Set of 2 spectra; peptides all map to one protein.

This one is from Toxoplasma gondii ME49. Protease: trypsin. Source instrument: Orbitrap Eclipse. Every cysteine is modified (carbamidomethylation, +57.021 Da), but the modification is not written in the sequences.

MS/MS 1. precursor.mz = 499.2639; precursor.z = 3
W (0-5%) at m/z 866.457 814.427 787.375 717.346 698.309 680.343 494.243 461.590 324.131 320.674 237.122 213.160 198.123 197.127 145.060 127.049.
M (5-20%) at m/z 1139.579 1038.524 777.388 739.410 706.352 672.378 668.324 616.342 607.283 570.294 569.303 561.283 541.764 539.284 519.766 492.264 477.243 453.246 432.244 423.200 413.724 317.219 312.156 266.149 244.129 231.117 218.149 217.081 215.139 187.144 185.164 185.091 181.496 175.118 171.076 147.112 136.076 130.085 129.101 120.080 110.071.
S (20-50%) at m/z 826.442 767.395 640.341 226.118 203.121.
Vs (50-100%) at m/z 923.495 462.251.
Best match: GSVLTDPSVAHDVAK [99%]
Marked peaks: imm. H 110.071, b2-H2O 127.049, y1-H2O 129.101, y1-NH3 130.085, b2 145.060, y1 147.112, internal-PS 185.091, internal-VL-CO 185.164, internal-LT-CO 187.144, internal-LT-H2O 197.127, internal-VL 213.160, internal-LT 215.139, internal-TD 217.081, y2 218.149, b3-H2O 226.118, b3 244.129, y3 317.219, y6 2+ 320.674, internal-AHD 324.131, y8 2+ 413.724, internal-VAHD 423.200, y4 432.244, y9-H2O 2+ 453.246, y9 2+ 462.251, y10 2+ 519.766, y11-H2O 2+ 561.283, y5 569.303, y11 2+ 570.294, internal-PSVAHD 607.283, y6 640.341, y7 739.410, y8 826.442, y9 923.495, y10 1038.524, y11 1139.579
Probable co-eluting peptide: MVVESAFSK/2 at m/z 499.25, with b2 231.117, y5 539.284, y6 668.324, y7 767.395, y8 866.457

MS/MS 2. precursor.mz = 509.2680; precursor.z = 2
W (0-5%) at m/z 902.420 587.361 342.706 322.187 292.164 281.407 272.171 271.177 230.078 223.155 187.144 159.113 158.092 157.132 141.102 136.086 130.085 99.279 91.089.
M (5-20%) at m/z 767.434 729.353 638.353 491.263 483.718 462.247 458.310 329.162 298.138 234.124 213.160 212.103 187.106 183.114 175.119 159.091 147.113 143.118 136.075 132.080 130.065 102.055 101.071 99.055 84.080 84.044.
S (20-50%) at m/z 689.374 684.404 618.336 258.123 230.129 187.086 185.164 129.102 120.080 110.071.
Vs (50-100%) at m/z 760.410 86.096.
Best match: AWAAGVWTR [99%]
Marked peaks: y1-NH3 158.092, imm. W 159.091, y1 175.119, a2 230.129, b2 258.123, b3 329.162, y3 462.247, y5 618.336, y6 689.374, y7 760.410

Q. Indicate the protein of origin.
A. Transmembrane protein (TGME49_272390, S8G9X7).

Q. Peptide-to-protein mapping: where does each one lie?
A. GSVLTDPSVAHDVAK (740-754), AWAAGVWTR (906-914).

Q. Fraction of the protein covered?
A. Out of 1258 residues, 24; that is 2%.